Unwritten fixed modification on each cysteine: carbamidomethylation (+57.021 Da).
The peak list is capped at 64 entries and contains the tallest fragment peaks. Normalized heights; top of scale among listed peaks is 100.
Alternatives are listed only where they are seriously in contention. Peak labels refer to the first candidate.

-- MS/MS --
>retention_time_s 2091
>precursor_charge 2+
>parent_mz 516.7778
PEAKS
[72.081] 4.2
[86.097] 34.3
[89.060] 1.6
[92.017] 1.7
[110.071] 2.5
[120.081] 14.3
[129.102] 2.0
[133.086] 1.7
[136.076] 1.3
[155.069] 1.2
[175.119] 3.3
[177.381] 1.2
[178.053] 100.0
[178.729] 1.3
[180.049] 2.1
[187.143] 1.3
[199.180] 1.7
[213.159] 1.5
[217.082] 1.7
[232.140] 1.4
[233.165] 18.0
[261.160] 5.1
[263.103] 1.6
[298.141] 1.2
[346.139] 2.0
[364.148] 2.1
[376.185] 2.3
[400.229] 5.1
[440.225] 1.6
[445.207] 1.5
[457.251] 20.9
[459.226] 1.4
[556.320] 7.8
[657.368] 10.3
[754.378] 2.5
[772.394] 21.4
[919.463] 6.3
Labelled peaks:
175.119	y_1
232.140	y_2
400.229	y_4
457.251	y_5
556.320	y_6
657.368	y_7
772.394	y_8
919.463	y_9
261.160	b_2
376.185	b_3
440.225	y_5-NH3
754.378	y_8-H2O
459.226	b_4-H2O
233.165	a_2
217.082	DT internal
263.103	FD internal
346.139	FDT-H2O internal
364.148	FDT internal
72.081	imm V
86.097	imm L/I
120.081	imm F
Peptide call: IFDTVGPAGR
Confidence: secure, 99%
PTMs: none
Elemental formula: C46H73N13O14
Calculated mass: 1031.5400 Da
Share of listed intensity explained: 58%
Bonds covered: 8 of 9
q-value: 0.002
Protein: TNT domain-containing protein (RAM_04180, A0A9R0U693)
Location: 161-170
Organism: Amycolatopsis mediterranei
Stretches of unproven order: P7-A8

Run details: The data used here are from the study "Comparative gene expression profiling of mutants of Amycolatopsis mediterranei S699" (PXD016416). The sample originates from Amycolatopsis mediterranei S699. Conditions of this sample: material: cells. The protease here was trypsin. Spectra from Q Exactive.